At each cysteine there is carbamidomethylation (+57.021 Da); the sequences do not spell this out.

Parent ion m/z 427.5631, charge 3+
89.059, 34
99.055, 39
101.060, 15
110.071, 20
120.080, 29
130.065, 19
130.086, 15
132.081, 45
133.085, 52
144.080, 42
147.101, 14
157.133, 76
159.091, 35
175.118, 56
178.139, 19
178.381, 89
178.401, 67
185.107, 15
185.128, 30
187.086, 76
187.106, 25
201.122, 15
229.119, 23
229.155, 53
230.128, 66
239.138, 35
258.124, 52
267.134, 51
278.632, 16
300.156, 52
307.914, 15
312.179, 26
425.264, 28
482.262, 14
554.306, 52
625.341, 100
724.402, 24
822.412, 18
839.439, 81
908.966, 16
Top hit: AWALDVAELHR (high)
Mods: none
Explained intensity: 39%
Backbone bonds with an ion: 8 of 10
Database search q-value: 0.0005
From protein: Alanine aminotransferase 1 (GPT, P24298)
Residues: 213-223
Organism: Homo sapiens
Observed mass: 1279.667 Da
Explained peaks: immonium H (110.07); immonium W (159.09); y(1) (175.12); a(2) (230.13); b(2) (258.12); ALD internal (300.16); y(2) (312.18); y(3) (425.26); y(4) (554.31); y(5) (625.34); y(6) (724.40); y(7)-NH3 (822.41); y(7) (839.44)

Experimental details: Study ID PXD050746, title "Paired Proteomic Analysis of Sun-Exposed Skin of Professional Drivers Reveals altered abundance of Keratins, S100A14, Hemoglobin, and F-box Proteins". Sample: Homo sapiens. Digestion of the proteins employed trypsin. Spectra were acquired by HCD fragmentation; the instrument was Orbitrap Fusion Lumos.